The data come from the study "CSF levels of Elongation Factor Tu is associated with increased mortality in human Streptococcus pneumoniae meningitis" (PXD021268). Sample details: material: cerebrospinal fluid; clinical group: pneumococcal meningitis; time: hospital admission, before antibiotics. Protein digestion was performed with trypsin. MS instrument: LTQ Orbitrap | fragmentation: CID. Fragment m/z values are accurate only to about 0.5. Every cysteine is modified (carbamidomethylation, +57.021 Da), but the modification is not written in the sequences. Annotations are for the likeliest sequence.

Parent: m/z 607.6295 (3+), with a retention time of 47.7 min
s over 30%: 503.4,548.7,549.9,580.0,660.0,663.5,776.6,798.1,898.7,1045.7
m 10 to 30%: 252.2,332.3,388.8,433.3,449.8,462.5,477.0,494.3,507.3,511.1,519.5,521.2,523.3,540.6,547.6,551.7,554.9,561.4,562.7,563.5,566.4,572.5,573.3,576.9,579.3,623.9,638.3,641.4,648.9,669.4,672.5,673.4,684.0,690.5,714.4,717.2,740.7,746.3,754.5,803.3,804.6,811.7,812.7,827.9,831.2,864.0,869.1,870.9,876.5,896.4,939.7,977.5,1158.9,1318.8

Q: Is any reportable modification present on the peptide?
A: No, none.

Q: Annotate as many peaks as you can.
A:
503.4,y5
663.5,y6
776.6,y7
462.5,y8++
684.0,y13++
798.1,y15++
898.7,b9
1045.7,b10
523.3,b10++
1158.9,b11
580.0,b11++
1318.8,b12
660.0,b12++
332.3,y3-NH3 or y6++

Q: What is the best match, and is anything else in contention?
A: IILDSVDAAFICPGSSR
Assignment confidence: 0.99

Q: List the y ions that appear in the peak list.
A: y5, y6, y7, y8, y13 and y15.

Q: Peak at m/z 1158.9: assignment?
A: You are looking at b11 at m/z 1158.9, which corresponds to the first 11 residues (IILDSVDAAFI), charge 1+.

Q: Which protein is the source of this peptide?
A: Hemopexin (HPX, P02790), residues 355 to 371.